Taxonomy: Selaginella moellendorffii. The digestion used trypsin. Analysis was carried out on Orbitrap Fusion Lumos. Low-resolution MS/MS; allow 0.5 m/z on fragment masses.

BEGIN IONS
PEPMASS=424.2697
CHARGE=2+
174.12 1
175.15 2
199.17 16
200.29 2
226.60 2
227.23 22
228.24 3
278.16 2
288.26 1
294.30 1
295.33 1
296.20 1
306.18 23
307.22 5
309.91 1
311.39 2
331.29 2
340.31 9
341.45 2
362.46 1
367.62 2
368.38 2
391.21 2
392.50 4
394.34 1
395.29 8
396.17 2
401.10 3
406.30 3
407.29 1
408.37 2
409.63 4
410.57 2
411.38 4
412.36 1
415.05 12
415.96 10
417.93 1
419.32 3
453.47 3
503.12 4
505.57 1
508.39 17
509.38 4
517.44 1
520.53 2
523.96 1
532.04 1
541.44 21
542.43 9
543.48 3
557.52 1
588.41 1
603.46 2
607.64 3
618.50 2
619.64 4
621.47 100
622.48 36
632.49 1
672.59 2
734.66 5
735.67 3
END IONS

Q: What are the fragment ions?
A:
* 199.17 = a2
* 227.23 = b2
* 340.31 = b3
* 395.29 = y3
* 396.17 = y3 13C
* 453.47 = b4
* 508.39 = y4
* 509.38 = y4 13C
* 621.47 = y5
* 622.48 = y5 13C
* 734.66 = y6

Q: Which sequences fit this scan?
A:
1. LLLLTM[Oxidation]K	0.95

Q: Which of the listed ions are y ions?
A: y3, y4, y5 and y6.

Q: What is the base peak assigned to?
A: mz=621.47; ion=y5; description=the last 5 residues (LLTMK), charge 1+